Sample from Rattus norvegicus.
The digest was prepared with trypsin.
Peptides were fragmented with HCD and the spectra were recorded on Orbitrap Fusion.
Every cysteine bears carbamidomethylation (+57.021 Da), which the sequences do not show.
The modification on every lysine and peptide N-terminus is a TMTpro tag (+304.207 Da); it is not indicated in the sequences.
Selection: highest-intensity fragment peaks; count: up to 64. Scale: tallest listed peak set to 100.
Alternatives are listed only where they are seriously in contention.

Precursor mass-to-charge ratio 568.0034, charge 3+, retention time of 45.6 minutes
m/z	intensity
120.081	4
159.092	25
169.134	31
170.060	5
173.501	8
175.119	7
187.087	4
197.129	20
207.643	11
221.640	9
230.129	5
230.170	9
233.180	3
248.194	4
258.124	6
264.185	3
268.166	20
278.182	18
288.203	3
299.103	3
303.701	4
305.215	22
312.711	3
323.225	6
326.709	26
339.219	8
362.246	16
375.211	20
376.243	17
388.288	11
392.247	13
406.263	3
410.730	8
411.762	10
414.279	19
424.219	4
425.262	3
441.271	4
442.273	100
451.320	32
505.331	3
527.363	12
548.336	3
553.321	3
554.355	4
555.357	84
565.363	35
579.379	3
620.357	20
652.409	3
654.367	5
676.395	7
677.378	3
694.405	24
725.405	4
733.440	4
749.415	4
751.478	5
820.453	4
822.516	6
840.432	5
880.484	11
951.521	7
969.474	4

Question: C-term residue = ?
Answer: Lysine (K)

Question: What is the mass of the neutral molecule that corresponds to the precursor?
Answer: 1700.988 Da, from (m/z − 1.00728) × 3.

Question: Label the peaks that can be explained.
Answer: 451.32 y1 +K | 565.36 y2 +N | 694.41 y3 +E | 880.48 y4 +W | 951.52 y5 +A | 442.27 b1 +H | 221.64 b1²⁺ | 555.36 b2 +I | 278.18 b2²⁺ | 652.41 b3 +P | 326.71 b3²⁺ | 751.48 b4 +V | 376.24 b4²⁺ | 822.52 b5 +A | 411.76 b5²⁺ | 548.34 y2-NH3 | 676.40 y3-H2O | 677.38 y3-NH3 | 414.28 a1 | 527.36 a2 | 169.13 internal PV-CO | 197.13 internal PV | 230.13 internal AW-CO | 258.12 internal AW | 268.17 internal PVA | 159.09 immonium W | 305.22 cleaved tag

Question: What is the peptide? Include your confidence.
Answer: HIPVAWENK
How sure: 99%
Competing matches: none close

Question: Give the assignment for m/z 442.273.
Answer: The m/z 442.273 peak is b1, meaning the first residue (H), charge 1+.

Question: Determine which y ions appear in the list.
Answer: y1, y2, y3, y4 and y5.

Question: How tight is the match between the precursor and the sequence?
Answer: The theoretical value, m/z 568.0026, yields a relative error of +1.4 ppm.

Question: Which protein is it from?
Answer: HECT domain E3 ubiquitin protein ligase 4 (Hectd4, A0A8I5ZZM0), residues 4318 to 4326 (other genes whose proteins hold it: 1).